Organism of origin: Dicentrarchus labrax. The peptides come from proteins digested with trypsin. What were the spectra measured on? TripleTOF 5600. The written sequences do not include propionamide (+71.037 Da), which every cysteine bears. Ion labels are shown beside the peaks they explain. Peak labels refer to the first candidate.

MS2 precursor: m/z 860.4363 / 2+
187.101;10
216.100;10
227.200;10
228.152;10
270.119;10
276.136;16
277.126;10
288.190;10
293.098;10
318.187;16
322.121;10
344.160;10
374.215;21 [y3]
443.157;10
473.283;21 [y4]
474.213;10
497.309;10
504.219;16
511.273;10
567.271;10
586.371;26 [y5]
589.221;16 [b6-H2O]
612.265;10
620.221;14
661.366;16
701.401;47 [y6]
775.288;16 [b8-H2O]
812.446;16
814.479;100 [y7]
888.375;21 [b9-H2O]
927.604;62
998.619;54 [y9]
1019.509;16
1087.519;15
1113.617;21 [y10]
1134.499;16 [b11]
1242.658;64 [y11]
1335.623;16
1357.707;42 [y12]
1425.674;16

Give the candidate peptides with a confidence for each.
GFGTDEDAIIDIVAQR (0.90)

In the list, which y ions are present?
y3, y4, y5, y6, y7, y9, y10, y11 and y12.

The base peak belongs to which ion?
The ion y7 accounts for m/z 814.479: the last 7 residues (IDIVAQR), charge 1+.

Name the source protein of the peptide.
Annexin (anxa6, A0A8C4HR28), residues 378 to 393.